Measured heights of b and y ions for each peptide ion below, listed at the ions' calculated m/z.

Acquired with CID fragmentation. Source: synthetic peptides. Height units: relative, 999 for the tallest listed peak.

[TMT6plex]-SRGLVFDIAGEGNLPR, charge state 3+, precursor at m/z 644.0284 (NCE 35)
> 237.16 10 b(2)²⁺
> 265.67 10 b(3)²⁺
> 272.17 40 y(2)
> 343.19 20 y(6)²⁺
> 371.70 30 y(7)²⁺
> 385.26 20 y(3)
> 445.28 60 b(6)²⁺
> 473.30 30 b(2)
> 499.30 20 y(4)
> 502.79 999 b(7)²⁺
> 521.27 10 y(10)²⁺
> 530.32 110 b(3)
> 556.32 210 y(5)
> 559.33 240 b(8)²⁺
> 594.80 230 y(11)²⁺
> 623.36 270 b(10)²⁺
> 685.36 60 y(6)
> 687.88 200 b(11)²⁺
> 700.88 20 y(13)²⁺
> 716.39 50 b(12)²⁺
> 729.39 30 y(14)²⁺
> 742.38 340 y(7)
> 773.41 230 b(13)²⁺
> 807.44 60 y(15)²⁺
> 813.42 290 y(8)
> 829.96 130 b(14)²⁺
> 878.48 60 b(15)²⁺
> 889.55 30 b(6)
> 926.51 320 y(9)
> 1004.57 60 b(7)
> 1041.53 30 y(10)
> 1117.66 20 b(8)
> 1188.60 20 y(11)

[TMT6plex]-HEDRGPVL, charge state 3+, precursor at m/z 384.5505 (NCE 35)
> 132.10 70 y(1)
> 248.64 30 b(2)²⁺
> 271.18 10 y(5)²⁺
> 306.15 220 b(3)²⁺
> 328.22 100 y(3)
> 367.23 100 b(1)
> 412.71 20 b(5)²⁺
> 461.24 20 b(6)²⁺
> 496.27 60 b(2)
> 510.77 999 b(7)²⁺
> 656.37 10 y(6)

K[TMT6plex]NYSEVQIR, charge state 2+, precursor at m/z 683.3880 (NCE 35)
> 288.20 31 y(2)
> 361.71 31 b(4)²⁺
> 416.26 62 y(3)
> 426.23 51 b(5)²⁺
> 472.31 237 b(2)
> 475.76 93 b(6)²⁺
> 515.33 865 y(4)
> 539.79 62 b(7)²⁺
> 596.33 62 b(8)²⁺
> 635.37 185 b(3)
> 644.37 72 y(5)
> 722.40 165 b(4)
> 731.40 93 y(6)
> 851.45 999 b(5)
> 894.47 165 y(7)
> 950.51 371 b(6)
> 1008.51 41 y(8)
> 1078.57 350 b(7)
> 1191.66 299 b(8)